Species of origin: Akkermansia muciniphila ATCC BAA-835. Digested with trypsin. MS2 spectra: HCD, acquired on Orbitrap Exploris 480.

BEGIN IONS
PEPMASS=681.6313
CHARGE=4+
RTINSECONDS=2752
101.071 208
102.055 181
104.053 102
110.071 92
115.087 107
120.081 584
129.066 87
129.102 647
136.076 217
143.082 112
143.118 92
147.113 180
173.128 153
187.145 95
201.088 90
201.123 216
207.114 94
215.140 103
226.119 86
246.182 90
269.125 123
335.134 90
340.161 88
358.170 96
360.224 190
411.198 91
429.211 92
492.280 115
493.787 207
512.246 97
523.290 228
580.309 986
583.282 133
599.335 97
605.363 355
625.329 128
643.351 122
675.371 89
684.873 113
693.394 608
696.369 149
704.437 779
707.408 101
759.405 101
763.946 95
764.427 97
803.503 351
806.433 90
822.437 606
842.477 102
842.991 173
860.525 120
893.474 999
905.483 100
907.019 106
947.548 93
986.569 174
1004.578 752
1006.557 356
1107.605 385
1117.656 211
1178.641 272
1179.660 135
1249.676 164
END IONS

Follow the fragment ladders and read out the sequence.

Precursor at m/z 681.6313 and 4+, hence neutral mass 2722.496 Da.

From the C-terminus, the y series, with water plus one proton (19.018) as its origin:
y1 147.113: +128.095 = K
y2 246.182: +99.069 = V
y3 360.224: +114.042 = N
y4 523.290: +163.066 = Y
y5 580.309: +57.019 = G
y6 693.394: +113.085 = L/I
y7 822.437: +129.043 = E
y8 893.474: +71.037 = A
y9 1006.557: +113.083 = L/I
y10 1107.605: +101.048 = T
y11 1178.641: +71.036 = A
y12 1249.676: +71.035 = A
Spacing between the final y ion and MH+: 1473.83 = a gap, left open

Reading from the N-terminal end, the b series starts at a proton (1.007):
b ion 492.280: +491.273 = a gap, left open
b ion 605.363: +113.083 = L/I
b ion 704.437: +99.074 = V
b ion 803.503: +99.066 = V
b ion 860.525: +57.022 = G
b ion 947.548: +87.023 = S
b ion 1004.578: +57.030 = G
b ion 1117.656: +113.078 = L/I

Joining the ladders at b 1117.656 and y 1249.676: 357.18 = a gap, left open

That gives <gap 491.273>LVVGSGL<gap 357.18>AATLAELGYNVK; these steps do not settle the rest. Each L may be isoleucine.

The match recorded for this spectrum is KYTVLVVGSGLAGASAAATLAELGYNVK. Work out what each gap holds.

491.273 Da is KYTV, whose residues add up to 491.274.
357.18 Da is AGASA, whose residues add up to 357.165.
Whole peptide: calculated 2722.491 Da, measured 2722.496.

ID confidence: 0.99
Peak annotations: 101.07 -> internal-AG-CO | 102.06 -> immonium E | 115.09 -> internal-AA-CO | 129.07 -> internal-AG | 129.10 -> y1-H2O | 136.08 -> immonium Y | 143.08 -> internal-AA | 147.11 -> y1 | 173.13 -> internal-TV-CO | 187.15 -> internal-TL-CO | 201.09 -> internal-AE | 201.12 -> internal-TV | 215.14 -> internal-TL | 246.18 -> y2 | 335.13 -> internal-GYN | 360.22 -> y3 | 492.28 -> b4 | 493.79 -> b10-H2O^2 | 523.29 -> y4 | 580.31 -> y5 | 605.36 -> b5 | 693.39 -> y6 | 704.44 -> b6 | 759.41 -> y16-H2O^2 | 764.43 -> b17-H2O^2 | 803.50 -> b7 | 822.44 -> y7 | 860.53 -> b8 | 893.47 -> y8 | 907.02 -> b20-H2O^2 | 947.55 -> b9 | 986.57 -> b10-H2O | 1004.58 -> b10 | 1006.56 -> y9 | 1107.61 -> y10 | 1117.66 -> b11 | 1178.64 -> y11 | 1249.68 -> y12